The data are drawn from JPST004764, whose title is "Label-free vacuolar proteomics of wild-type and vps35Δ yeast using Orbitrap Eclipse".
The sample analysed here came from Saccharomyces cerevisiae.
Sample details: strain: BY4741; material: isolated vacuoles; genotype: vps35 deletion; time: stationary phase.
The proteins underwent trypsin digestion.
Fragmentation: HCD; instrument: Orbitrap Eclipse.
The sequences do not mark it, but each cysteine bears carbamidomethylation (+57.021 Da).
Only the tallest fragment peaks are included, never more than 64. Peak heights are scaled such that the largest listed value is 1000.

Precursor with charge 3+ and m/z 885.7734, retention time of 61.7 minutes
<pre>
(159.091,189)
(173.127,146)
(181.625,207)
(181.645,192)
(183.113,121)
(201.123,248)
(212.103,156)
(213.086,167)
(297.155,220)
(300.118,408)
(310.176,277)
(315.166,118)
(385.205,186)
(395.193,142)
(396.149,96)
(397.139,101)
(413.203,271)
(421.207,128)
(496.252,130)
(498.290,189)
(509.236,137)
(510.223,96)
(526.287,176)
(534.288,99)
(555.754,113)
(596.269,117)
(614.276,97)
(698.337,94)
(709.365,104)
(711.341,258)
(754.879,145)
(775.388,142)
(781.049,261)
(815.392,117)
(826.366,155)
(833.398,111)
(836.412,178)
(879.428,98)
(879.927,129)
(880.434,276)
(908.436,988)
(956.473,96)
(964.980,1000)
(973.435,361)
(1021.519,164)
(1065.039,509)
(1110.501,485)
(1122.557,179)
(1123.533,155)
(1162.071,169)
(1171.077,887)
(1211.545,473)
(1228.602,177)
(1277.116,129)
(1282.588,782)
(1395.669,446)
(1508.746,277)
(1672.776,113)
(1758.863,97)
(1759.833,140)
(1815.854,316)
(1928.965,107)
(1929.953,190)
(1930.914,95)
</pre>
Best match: LSNPDSILGSYLLATHFDNTWYK
Confidence: 99%
Formula: C123H179N29O37
Bond coverage: 19 of 22
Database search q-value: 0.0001
Species: Saccharomyces cerevisiae
Residues whose order the peaks leave open: L1-S2, N19-T20, Y22-K23
Peak labels: immonium W 159.09 | a(2)+ 173.13 | b(2)-H2O+ 183.11 | b(2)+ 201.12 | int(NP) 212.10 | int(PD) 213.09 | b(3)-H2O+ 297.16 | int(PDS) 300.12 | y(2)+ 310.18 | b(3)+ 315.17 | b(4)-NH3+ 395.19 | int(PDSI) 413.20 | int(LGSY) 421.21 | y(3)+ 496.25 | b(5)-H2O+ 509.24 | b(5)-NH3+ 510.22 | int(PDSIL) 526.29 | y(8)++ 555.75 | b(6)-H2O+ 596.27 | b(6)+ 614.28 | y(11)++ 698.34 | y(5)+ 711.34 | y(12)++ 754.88 | y(20)+++ 781.05 | y(6)+ 826.37 | y(13)++ 836.41 | y(14)++ 879.93 | b(9)-NH3+ 880.43 | y(15)++ 908.44 | y(16)-NH3++ 956.47 | y(16)++ 964.98 | y(7)+ 973.44 | y(17)++ 1021.52 | y(18)++ 1065.04 | y(8)+ 1110.50 | y(19)++ 1122.56 | y(20)-H2O++ 1162.07 | y(20)++ 1171.08 | y(9)+ 1211.55 | y(10)+ 1282.59 | y(11)+ 1395.67 | y(12)+ 1508.75 | y(14)+ 1758.86 | y(15)+ 1815.85 | y(16)+ 1928.97 | y(16)+ M+1 1929.95